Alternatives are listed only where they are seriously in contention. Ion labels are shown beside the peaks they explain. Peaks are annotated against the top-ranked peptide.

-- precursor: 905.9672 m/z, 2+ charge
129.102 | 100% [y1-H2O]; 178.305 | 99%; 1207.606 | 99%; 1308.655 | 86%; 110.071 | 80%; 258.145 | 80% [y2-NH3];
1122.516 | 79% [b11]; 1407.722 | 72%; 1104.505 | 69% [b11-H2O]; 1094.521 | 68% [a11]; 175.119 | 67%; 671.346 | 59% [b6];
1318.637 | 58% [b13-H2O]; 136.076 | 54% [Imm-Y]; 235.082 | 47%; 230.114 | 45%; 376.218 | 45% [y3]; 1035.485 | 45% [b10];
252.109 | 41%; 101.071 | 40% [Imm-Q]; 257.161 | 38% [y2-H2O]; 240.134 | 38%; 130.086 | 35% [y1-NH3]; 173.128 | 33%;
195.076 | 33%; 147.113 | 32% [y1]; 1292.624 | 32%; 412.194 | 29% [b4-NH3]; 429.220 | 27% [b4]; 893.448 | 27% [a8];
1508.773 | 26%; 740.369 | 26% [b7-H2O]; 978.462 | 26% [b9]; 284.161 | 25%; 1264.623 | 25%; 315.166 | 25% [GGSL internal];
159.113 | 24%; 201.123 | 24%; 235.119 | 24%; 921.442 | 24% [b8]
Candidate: TGNRLESYGGSLTVTQK
Probability: 99%
Calculated monoisotopic mass: 1809.9221 Da; Mass error: -1.2 ppm; Intensity explained: 52%; Bonds covered: 8 of 16; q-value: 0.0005; Taxon: Scylla paramamosain; Neutral mass: 1809.920 Da; Stretches of unproven order: T1-R4, L5-E6, S7-Y8, L12-V14, T15-Q16

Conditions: Biological source: Scylla paramamosain. Gill proteins extracted with 8 M urea and sonication, cleaned up, separated by SDS-PAGE in five fractions, in-gel trypsin digestion, fractions pooled; C18 nanoLC with 194 min gradient on Orbitrap Fusion Lumos, DDA HCD; MaxQuant LFQ. The proteins had been digested by trypsin. The measurements used Orbitrap Fusion Lumos as the mass spectrometer and HCD for fragmentation.